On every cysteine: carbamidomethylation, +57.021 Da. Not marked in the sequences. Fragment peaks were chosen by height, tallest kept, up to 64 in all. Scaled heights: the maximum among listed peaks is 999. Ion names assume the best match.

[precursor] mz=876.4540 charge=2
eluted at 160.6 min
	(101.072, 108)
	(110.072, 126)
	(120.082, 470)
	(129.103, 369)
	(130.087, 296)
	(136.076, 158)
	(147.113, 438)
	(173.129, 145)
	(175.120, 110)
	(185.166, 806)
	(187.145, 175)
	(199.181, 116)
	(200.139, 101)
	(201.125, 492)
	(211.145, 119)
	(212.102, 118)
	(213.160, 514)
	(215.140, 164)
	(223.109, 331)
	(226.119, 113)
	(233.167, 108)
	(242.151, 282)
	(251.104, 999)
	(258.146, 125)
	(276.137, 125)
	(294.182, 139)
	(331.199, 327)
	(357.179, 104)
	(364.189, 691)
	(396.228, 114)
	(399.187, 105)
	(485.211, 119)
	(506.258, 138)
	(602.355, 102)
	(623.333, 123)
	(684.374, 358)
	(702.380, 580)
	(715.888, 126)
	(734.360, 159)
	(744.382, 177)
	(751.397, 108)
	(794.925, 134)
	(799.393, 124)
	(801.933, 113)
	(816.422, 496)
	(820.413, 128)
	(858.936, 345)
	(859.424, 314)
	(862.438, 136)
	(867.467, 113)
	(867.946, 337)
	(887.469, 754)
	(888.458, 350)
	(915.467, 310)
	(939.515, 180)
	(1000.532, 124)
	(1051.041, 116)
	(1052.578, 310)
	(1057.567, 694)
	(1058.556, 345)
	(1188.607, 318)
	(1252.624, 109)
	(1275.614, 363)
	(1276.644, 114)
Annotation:
mz,ion
506.258,y4
702.380,y6 +PV
816.422,y7 +N
887.469,y8 +A
1000.532,y9 +I
1057.567,y10 +G
1188.607,y11 +M
751.397,y14(2+) +LLS
251.104,b2 +SY
364.189,b3 +L
684.374,y6-H2O
799.393,y7-NH3
734.360,b7-H2O
223.109,a2
867.946,prec-NH3(2+)
173.129,int. LS-CO
201.125,int. LS
212.102,int. NP
242.151,int. GIA
396.228,int. IANP
136.076,imm Y
Likeliest peptide: SYLLSMGIANPVTRET
Estimated confidence: 90%
Also possible: none
Modified residues: none
Molecular formula: C76H126N20O25S
Theoretical neutral mass: 1750.8924 Da
Error: +0.6 ppm
Explained intensity: 45%
Backbone bonds with an ion: 9 of 15
Measured neutral mass: 1750.893 Da

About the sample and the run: Taxon: Homo sapiens. Sample conditions: method: Q Exactive, LC-MS/MS. These are HCD spectra.